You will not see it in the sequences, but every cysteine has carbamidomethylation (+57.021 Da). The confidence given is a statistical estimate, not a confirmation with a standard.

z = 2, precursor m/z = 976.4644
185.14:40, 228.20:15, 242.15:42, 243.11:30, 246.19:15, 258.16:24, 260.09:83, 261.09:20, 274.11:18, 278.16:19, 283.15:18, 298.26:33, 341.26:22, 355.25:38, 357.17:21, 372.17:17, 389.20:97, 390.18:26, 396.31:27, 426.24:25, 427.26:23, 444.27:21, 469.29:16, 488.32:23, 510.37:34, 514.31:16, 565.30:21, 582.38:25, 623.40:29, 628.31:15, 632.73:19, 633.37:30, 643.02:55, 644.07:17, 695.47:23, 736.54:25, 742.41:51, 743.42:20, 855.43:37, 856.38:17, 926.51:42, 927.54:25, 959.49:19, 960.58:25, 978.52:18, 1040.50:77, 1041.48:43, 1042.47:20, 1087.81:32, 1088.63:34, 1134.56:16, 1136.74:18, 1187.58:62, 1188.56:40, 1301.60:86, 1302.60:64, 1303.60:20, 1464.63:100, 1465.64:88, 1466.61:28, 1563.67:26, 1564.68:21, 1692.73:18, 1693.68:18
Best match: MQEVYNFNAINNSEIR[+10.0083] - high, 99%
Modifications: a heavy SILAC label on R16
Calculated monoisotopic mass: 1950.9133 Da
Precursor error: +0.5 ppm
Share of listed intensity explained: 60%
Bonds covered: 14 of 15
Residues the ladder does not order: M1-Q2
Fragment ions: 185.14 -> y1; 242.15 -> b2-H2O; 260.09 -> b2; 298.26 -> y2; 372.17 -> b3-NH3; 389.20 -> b3; 390.18 -> b3 13C; 427.26 -> y3; 488.32 -> b4; 514.31 -> y4; 628.31 -> y5; 742.41 -> y6; 743.42 -> y6 13C; 855.43 -> y7; 856.38 -> y7 13C; 926.51 -> y8; 927.54 -> y8 13C; 1040.50 -> y9; 1041.48 -> y9 13C; 1187.58 -> y10; 1188.56 -> y10 13C; 1301.60 -> y11; 1302.60 -> y11 13C; 1464.63 -> y12; 1465.64 -> y12 13C; 1563.67 -> y13; 1564.68 -> y13 13C; 1692.73 -> y14; 1693.68 -> y14 13C

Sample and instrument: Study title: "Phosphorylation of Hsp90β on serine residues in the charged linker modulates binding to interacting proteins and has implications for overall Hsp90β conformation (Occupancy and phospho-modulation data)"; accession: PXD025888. Organism of origin: Homo sapiens. Instrument for these spectra: Orbitrap Fusion. Fragment m/z values are accurate only to about 0.5.